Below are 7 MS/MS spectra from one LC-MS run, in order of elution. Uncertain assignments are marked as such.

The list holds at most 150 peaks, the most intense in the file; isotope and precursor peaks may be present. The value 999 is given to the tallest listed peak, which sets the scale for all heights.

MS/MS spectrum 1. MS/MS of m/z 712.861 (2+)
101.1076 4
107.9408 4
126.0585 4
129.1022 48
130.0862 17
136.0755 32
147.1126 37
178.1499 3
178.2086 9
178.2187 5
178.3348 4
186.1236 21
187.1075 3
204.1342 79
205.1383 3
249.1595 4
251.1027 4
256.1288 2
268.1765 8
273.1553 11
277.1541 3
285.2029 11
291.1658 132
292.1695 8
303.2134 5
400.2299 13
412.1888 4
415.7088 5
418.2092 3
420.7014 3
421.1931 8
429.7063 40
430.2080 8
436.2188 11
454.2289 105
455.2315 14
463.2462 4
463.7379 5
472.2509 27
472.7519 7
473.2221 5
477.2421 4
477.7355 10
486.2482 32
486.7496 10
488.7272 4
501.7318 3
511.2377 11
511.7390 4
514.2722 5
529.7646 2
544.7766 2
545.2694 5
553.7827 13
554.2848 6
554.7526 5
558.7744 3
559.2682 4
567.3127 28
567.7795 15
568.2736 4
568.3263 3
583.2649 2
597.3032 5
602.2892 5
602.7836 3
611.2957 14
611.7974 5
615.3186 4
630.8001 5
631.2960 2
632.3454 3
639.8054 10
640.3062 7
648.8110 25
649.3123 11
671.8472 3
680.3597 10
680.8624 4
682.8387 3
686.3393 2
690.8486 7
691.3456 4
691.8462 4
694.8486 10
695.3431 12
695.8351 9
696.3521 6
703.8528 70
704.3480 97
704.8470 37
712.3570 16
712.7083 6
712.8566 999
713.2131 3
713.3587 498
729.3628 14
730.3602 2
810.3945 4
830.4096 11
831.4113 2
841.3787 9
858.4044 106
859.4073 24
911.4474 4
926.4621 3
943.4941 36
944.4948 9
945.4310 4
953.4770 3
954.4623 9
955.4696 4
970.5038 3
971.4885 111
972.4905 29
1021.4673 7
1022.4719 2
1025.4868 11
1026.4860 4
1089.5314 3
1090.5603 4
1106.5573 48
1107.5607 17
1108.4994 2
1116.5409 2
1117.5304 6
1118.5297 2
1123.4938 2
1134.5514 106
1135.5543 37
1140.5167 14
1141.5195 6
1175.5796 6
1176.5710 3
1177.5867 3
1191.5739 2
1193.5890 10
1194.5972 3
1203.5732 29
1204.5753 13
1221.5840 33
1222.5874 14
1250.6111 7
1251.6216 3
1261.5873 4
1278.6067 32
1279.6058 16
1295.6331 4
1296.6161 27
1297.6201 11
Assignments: y1 +K (147.11), y2 +G (204.13), y3 +S (291.17), y4 +Y (454.23), y5 +I (567.31), y7 +NE (810.39), y8 +T (911.45), y9 +N (1025.49), y10 +D (1140.52), y11 +R (1296.62), y11^2+ (648.81), b2 +KR (285.20), b3 +D (400.23), b4 +N (514.27), b5 +T (615.32), b6 +N (729.36), b7 +E (858.40), b7^2+ (429.71), b8 +I (971.49), b8^2+ (486.25), b9 +Y (1134.55), b9^2+ (567.78), b10 +S (1221.58), b10^2+ (611.30), b11 +G (1278.61), b11^2+ (639.81), y1-H2O (129.10), y1-NH3 (130.09), y2-H2O (186.12), y2-NH3 (187.11), y3-H2O (273.16), y4-H2O (436.22), y10-NH3 (1123.49), b2-NH3 (268.18), b5-H2O (597.30), b7-NH3 (841.38), b7-H2O^2+ (420.70), b7-NH3^2+ (421.19), b8-H2O (953.48), b8-NH3 (954.46), b8-H2O^2+ (477.24), b8-NH3^2+ (477.74), b9-H2O (1116.54), b9-NH3 (1117.53), b9-H2O^2+ (558.77), b9-NH3^2+ (559.27), b10-H2O (1203.57), b10-H2O^2+ (602.29), b10-NH3^2+ (602.78), b11-NH3 (1261.59), b11-H2O^2+ (630.80), a1 (101.11), a7 (830.41), a8 (943.49), a9 (1106.56), a10 (1193.59), a11 (1250.61), precursor-H2O^2+ (703.85), precursor-NH3^2+ (704.35), precursor^2+ (712.86), internal-IY-CO (249.16), internal-YS (251.10), internal-IY (277.15), imm(Y) (136.08), y2 isotope (205.14), y3 isotope (292.17), b7^2+ isotope (430.21), y4 isotope (455.23), b8^2+ isotope (486.75), b10^2+ isotope (611.80), b11-H2O^2+ isotope (631.30), b11^2+ isotope (640.31), y11^2+ isotope (649.31), precursor-NH3^2+ isotope (704.85), precursor^2+ isotope (713.36), b6 isotope (730.36), a7 isotope (831.41), b7 isotope (859.41), a8 isotope (944.49), b8-NH3 isotope (955.47), b8 isotope (972.49), y9 isotope (1026.49), a9 isotope (1107.56), b9-NH3 isotope (1118.53), b9 isotope (1135.55), y10 isotope (1141.52), a10 isotope (1194.60), b10-H2O isotope (1204.58), b10 isotope (1222.59), a11 isotope (1251.62), b11 isotope (1279.61), y11 isotope (1297.62)
Best match: KRDNTNEIYSGK
Match probability: 0.99
Backbone bonds with an ion: 11 of 11
Protein match: Integrin beta-1 (ITGB1, P05556)
Neutral mass: 1423.707 Da

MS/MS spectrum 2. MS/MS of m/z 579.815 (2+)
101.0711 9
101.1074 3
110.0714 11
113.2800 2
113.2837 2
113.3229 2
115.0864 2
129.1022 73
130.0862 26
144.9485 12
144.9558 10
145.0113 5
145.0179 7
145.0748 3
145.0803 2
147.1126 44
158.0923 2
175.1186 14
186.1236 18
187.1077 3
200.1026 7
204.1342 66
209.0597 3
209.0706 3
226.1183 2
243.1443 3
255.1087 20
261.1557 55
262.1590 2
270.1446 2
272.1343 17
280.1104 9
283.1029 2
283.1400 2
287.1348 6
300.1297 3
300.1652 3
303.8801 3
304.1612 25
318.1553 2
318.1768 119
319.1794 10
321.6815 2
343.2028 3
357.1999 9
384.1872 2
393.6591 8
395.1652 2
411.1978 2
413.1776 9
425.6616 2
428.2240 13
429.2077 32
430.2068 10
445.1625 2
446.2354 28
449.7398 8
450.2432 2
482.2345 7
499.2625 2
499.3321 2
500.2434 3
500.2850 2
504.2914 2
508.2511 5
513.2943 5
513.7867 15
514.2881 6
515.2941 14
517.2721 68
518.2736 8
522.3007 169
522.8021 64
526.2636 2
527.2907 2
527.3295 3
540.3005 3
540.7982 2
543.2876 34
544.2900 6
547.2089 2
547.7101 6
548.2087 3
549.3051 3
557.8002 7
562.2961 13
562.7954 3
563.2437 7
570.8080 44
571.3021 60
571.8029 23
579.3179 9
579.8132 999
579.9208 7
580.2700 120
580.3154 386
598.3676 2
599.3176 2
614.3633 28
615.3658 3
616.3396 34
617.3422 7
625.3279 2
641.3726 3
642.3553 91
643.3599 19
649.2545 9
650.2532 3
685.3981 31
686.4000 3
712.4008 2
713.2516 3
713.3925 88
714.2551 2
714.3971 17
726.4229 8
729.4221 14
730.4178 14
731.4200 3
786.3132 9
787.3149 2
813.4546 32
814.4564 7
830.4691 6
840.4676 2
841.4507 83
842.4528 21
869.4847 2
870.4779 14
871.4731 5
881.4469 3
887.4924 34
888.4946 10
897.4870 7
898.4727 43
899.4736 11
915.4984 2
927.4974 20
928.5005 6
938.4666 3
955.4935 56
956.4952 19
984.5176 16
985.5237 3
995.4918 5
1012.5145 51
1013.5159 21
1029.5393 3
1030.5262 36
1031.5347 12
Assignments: y1 +K (147.11), y2 +G (204.13), y3 +G (261.16), y4 +G (318.18), y5 +Q (446.24), y6 +A (517.27), y7 +V (616.34), y8 +I (729.42), y9 +T (830.47), y10 +G (887.49), y11^2+ +R (522.30), b2 +DR (272.13), b5 +GTI (543.29), b6 +V (642.36), b6^2+ (321.68), b7 +A (713.39), b7^2+ (357.20), b8 +Q (841.45), b9 +G (898.47), b9^2+ (449.74), b10 +G (955.49), b11 +G (1012.51), y1-H2O (129.10), y1-NH3 (130.09), y2-H2O (186.12), y2-NH3 (187.11), y3-H2O (243.14), y4-H2O (300.17), y5-NH3 (429.21), y6-NH3 (500.24), y7-NH3 (599.32), y8-NH3 (712.40), y10-H2O (869.48), y11-H2O^2+ (513.29), y11-NH3^2+ (513.79), b2-NH3 (255.11), b4-NH3 (413.18), b5-NH3 (526.26), b6-NH3 (625.33), b9-NH3 (881.45), b10-NH3 (938.47), b11-NH3 (995.49), a5 (515.29), a6 (614.36), a7 (685.40), a8 (813.45), a9 (870.48), a10 (927.50), a11 (984.52), precursor-H2O^2+ (570.81), precursor-NH3^2+ (571.30), precursor^2+ (579.81), internal-AQ (200.10), internal-QGGG (300.13), imm(Q) (101.07), imm(K) (101.11), y3 isotope (262.16), y4 isotope (319.18), y5-NH3 isotope (430.21), b9^2+ isotope (450.24), y11-NH3^2+ isotope (514.29), y6 isotope (518.27), y11^2+ isotope (522.80), b5 isotope (544.29), precursor-NH3^2+ isotope (571.80), precursor^2+ isotope (580.32), a6 isotope (615.37), y7 isotope (617.34), b6 isotope (643.36), a7 isotope (686.40), b7 isotope (714.40), a8 isotope (814.46), b8 isotope (842.45), y10 isotope (888.49), b9 isotope (899.47), a10 isotope (928.50), b10 isotope (956.50), a11 isotope (985.52), b11 isotope (1013.52)
Best match: DRGTIVAQGGGK
Match probability: 0.99
Backbone bonds with an ion: 11 of 11
Protein match: Protein unc-45 homolog B (UNC45B, Q8IWX7)
Neutral mass: 1157.615 Da

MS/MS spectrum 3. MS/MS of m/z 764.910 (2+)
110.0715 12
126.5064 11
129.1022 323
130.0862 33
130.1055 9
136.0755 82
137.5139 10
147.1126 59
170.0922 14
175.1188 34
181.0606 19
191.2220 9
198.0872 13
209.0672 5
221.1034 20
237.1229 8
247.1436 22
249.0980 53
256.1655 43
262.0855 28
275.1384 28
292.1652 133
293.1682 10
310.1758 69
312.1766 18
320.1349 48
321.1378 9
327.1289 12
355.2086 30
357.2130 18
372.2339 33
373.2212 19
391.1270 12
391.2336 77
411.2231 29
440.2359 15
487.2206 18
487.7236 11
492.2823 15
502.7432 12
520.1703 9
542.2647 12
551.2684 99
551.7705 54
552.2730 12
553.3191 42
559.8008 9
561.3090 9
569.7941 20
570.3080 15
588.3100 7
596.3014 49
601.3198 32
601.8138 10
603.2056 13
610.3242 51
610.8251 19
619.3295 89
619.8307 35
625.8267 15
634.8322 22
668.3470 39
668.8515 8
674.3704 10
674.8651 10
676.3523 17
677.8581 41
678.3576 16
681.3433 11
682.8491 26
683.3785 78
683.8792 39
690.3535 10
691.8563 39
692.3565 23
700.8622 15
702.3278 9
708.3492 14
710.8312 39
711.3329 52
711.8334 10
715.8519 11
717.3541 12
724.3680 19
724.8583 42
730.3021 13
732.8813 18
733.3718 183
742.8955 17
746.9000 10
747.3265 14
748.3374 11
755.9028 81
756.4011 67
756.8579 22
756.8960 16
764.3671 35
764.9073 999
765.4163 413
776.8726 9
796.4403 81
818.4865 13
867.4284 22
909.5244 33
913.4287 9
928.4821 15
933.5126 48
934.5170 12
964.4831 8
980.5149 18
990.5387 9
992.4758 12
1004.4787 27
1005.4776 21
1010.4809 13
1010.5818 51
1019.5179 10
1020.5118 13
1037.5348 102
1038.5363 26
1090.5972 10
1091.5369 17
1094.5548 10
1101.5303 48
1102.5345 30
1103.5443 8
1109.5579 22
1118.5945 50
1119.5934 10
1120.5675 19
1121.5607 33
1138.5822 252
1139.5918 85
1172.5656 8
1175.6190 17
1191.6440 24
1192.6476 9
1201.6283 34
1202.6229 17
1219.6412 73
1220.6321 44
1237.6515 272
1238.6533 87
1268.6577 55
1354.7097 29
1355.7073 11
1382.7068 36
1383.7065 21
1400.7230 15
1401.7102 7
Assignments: y1 +K (147.11), y2 +Y (310.18), y3 +T (411.22), y5 +GQ (596.30), y6 +D (711.33), y7 +R (867.43), y8 +L (980.51), y9 +G (1037.53), y10 +T (1138.58), y10^2+ (569.79), y11 +V (1237.65), y11^2+ (619.33), y12^2+ +K (683.38), b2 +YK (292.17), b3 +V (391.23), b4 +T (492.28), b7 +GLR (818.49), b8 +D (933.51), b9 +G (990.54), b10 +Q (1118.59), b10^2+ (559.80), b11 +T (1219.64), b11^2+ (610.32), b12 +Y (1382.71), b12^2+ (691.86), y1-H2O (129.10), y1-NH3 (130.09), y9-H2O (1019.52), y9-NH3 (1020.51), y10-H2O (1120.57), y10-NH3 (1121.56), y12-H2O^2+ (674.37), b2-NH3 (275.14), b3-H2O (373.22), b11-H2O (1201.63), b11-H2O^2+ (601.32), b11-NH3^2+ (601.81), b12-H2O^2+ (682.85), a10 (1090.60), a11 (1191.64), a12 (1354.71), precursor-H2O^2+ (755.90), precursor^2+ (764.91), imm(Y) (136.08), y1-H2O isotope (130.11), b2 isotope (293.17), b11^2+ isotope (610.83), y11^2+ isotope (619.83), y12^2+ isotope (683.88), b12^2+ isotope (692.36), precursor-H2O^2+ isotope (756.40), precursor-H2O^2+ 2nd isotope (756.90), b8 isotope (934.52), y9 isotope (1038.54), b10 isotope (1119.59), y10 isotope (1139.59), a11 isotope (1192.65), b11-H2O isotope (1202.62), y11 isotope (1238.65), a12 isotope (1355.71), b12 isotope (1383.71)
Best match: YKVTGLRDGQTYK
Match probability: 0.99
Backbone bonds with an ion: 12 of 12
Protein match: Titin (TTN, Q8WZ42)
Neutral mass: 1527.805 Da

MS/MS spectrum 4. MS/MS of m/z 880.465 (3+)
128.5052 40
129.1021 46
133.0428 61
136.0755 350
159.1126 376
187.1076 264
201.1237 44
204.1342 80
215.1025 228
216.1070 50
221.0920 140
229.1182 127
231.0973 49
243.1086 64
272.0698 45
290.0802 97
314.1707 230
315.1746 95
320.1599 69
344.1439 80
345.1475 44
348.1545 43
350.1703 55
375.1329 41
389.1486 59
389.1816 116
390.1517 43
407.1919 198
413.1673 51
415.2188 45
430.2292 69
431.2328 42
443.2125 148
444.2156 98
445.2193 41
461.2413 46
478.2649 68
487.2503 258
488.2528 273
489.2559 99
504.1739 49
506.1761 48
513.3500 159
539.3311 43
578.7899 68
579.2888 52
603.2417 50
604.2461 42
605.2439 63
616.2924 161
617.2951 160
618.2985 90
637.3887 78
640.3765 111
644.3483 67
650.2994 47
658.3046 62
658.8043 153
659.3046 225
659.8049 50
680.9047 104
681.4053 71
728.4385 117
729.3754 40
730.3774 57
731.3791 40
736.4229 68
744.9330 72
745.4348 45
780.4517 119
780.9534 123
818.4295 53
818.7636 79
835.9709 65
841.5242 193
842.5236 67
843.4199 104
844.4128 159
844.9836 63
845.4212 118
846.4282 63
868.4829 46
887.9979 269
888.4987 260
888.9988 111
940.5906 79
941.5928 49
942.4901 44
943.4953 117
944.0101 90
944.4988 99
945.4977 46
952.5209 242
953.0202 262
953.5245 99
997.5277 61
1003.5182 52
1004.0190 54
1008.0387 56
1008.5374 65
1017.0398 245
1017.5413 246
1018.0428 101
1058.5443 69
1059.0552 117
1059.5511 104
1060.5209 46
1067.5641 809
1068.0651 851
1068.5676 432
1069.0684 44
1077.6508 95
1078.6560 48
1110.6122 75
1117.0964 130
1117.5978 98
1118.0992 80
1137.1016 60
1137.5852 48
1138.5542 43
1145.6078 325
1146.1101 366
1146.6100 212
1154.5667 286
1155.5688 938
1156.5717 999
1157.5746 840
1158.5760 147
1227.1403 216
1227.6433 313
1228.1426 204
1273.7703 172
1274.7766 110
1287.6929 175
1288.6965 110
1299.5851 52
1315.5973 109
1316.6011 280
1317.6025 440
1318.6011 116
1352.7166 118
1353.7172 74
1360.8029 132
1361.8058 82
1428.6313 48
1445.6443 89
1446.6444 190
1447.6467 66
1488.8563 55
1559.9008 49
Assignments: y4 (513.35), y6 +SQ (728.44), y7 +L (841.52), y8 +V (940.59), y9 +H (1077.65), y9^2+ (539.33), y11 +PV (1273.77), y11^2+ (637.39), y12 +S (1360.80), y12^2+ (680.90), y13 +Q (1488.86), y13^2+ (744.93), y14 +A (1559.90), y14^2+ (780.45), y16^2+ +SQ (888.00), y17^2+ +E (952.52), y18^2+ +E (1017.04), y19^2+ +T (1067.56), y20^2+ +V (1117.10), y21^2+ +G (1145.61), y22^2+ +Y (1227.14), y22^3+ (818.43), b2 +SV (187.11), b3 +Y (350.17), b4 +G (407.19), y1-H2O (129.10), y13-NH3^2+ (736.42), y15-NH3^2+ (835.97), y17-NH3^2+ (944.01), y18-H2O^2+ (1008.04), y19-NH3^2+ (1059.06), y21-NH3^2+ (1137.10), b4-H2O (389.18), b5-H2O (488.25), b14-H2O (1445.64), b14-NH3 (1446.64), a2 (159.11), internal-VT (201.12), internal-YG (221.09), internal-TE (231.10), internal-VYG (320.16), imm(Y) (136.08), b5-H2O isotope (489.26), y12^2+ isotope (681.41), y13^2+ isotope (745.43), y14^2+ isotope (780.95), y22^3+ isotope (818.76), y7 isotope (842.52), y16^2+ isotope (888.50), y16^2+ 2nd isotope (889.00), y8 isotope (941.59), y17^2+ isotope (953.02), y17^2+ 2nd isotope (953.52), y18-H2O^2+ isotope (1008.54), y18^2+ isotope (1017.54), y18^2+ 2nd isotope (1018.04), y19-NH3^2+ isotope (1059.55), y19^2+ isotope (1068.07), y19^2+ 2nd isotope (1068.57), y19^2+ 3rd isotope (1069.07), y9 isotope (1078.66), y20^2+ isotope (1117.60), y20^2+ 2nd isotope (1118.10), y21^2+ isotope (1146.11), y21^2+ 2nd isotope (1146.61), y22^2+ isotope (1227.64), y22^2+ 2nd isotope (1228.14), y11 isotope (1274.78), y12 isotope (1361.81), b14-NH3 isotope (1447.65)
Best match: SVYGVTEESQAQSPVHVLSQPIRK
Match probability: 0.99
Backbone bonds with an ion: 16 of 23
Protein match: Regulator of G-protein signaling 6 (RGS6, P49758)
Neutral mass: 2638.373 Da

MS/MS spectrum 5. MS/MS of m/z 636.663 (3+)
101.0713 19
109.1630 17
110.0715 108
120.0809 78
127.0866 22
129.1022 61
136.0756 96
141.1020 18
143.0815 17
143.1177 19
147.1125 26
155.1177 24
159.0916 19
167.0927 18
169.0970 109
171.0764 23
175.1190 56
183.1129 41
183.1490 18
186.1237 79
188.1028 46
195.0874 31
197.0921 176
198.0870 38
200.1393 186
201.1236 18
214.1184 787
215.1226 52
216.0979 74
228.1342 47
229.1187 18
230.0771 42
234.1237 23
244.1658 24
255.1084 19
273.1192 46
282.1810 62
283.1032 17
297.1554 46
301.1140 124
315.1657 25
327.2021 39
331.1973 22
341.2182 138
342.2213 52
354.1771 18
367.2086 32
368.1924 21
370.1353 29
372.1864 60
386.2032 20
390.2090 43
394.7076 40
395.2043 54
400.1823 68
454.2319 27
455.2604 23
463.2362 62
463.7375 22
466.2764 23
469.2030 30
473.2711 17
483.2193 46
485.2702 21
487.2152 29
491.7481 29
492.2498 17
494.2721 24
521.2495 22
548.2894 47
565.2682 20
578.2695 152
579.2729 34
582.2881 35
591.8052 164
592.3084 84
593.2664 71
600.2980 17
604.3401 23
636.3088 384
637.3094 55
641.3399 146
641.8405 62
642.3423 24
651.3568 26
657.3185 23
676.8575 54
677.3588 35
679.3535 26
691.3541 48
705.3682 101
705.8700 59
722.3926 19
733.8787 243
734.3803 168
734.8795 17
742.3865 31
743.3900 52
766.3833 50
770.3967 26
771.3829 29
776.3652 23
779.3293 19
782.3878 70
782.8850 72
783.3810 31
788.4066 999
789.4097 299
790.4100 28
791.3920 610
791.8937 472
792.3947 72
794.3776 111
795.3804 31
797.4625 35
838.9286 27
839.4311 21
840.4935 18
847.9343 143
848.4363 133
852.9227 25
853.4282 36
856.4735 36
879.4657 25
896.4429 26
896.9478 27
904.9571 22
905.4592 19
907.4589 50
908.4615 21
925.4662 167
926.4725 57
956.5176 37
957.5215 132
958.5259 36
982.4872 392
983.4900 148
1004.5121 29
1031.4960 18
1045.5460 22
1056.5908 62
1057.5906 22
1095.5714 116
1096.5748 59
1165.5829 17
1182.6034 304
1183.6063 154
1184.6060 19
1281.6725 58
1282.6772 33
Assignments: no ion series assigned
Best match: unknown
Neutral mass: 1906.967 Da

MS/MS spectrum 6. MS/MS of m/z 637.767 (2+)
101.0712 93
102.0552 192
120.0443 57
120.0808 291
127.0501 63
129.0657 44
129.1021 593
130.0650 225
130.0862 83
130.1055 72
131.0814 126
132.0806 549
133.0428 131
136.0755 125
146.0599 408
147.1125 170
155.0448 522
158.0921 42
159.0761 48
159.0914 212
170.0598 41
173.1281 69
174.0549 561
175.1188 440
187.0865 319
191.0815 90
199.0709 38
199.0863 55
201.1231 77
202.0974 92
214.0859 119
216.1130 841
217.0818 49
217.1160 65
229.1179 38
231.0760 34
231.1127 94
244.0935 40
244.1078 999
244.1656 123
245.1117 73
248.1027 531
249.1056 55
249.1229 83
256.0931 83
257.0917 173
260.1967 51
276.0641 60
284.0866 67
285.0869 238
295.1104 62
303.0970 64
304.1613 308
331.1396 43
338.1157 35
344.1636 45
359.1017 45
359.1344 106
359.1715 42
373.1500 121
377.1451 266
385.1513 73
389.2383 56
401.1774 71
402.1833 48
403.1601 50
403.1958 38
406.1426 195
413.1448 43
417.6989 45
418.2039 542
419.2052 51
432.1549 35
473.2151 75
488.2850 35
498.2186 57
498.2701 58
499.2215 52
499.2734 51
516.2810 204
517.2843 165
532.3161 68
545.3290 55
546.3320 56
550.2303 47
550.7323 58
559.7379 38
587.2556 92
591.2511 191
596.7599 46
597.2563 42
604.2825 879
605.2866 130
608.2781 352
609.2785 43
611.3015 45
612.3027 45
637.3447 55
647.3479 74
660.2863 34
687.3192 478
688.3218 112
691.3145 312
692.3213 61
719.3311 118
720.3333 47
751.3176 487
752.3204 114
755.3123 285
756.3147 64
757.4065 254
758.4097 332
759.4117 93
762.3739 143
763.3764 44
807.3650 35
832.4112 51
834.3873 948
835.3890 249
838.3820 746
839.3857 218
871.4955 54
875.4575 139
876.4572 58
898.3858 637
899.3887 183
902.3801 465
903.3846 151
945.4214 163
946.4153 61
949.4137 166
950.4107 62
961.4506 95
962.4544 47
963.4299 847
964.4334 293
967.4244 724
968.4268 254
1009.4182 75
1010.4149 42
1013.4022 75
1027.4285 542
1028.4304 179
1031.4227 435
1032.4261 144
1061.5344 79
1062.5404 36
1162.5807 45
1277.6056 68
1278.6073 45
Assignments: no ion series assigned
Best match: unidentified
Neutral mass: 1273.519 Da

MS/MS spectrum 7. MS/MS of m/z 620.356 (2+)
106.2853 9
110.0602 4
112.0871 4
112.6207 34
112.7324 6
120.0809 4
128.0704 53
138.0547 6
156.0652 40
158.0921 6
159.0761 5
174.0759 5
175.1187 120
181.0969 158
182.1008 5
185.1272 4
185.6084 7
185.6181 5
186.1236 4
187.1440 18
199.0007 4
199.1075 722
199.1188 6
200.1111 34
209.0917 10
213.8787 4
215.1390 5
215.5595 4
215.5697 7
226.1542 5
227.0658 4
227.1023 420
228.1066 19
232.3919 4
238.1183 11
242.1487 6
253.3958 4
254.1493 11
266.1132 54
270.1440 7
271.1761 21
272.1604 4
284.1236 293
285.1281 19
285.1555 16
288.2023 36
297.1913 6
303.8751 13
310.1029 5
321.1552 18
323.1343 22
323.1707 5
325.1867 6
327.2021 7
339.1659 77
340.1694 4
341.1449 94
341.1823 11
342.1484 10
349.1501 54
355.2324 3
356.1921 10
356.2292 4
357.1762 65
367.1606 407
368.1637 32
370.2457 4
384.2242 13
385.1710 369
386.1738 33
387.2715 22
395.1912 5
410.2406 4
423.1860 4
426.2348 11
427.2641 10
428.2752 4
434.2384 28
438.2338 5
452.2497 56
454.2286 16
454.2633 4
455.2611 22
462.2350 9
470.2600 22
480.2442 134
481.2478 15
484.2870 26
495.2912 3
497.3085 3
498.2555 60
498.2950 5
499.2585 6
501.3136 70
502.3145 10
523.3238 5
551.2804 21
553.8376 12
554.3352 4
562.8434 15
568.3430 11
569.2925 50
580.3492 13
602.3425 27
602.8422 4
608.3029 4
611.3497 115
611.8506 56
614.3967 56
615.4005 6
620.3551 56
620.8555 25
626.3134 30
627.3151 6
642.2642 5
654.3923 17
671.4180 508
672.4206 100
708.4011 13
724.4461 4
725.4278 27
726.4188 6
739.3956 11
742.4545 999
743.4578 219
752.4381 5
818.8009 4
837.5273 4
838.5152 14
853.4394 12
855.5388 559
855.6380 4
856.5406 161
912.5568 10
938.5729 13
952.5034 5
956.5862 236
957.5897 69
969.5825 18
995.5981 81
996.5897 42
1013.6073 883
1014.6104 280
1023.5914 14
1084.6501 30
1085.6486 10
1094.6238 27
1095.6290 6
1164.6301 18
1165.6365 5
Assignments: no ion series assigned
Best match: unknown
Neutral mass: 1238.697 Da

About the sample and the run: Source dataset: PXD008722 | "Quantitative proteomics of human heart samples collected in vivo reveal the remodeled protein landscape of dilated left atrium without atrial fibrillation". organism=Homo sapiens. Experimental condition: material: right atrium biopsy; clinical group: mitral valve regurgitation; fraction: 1. enzyme=trypsin. Fragmentation: HCD; instrument: Q Exactive.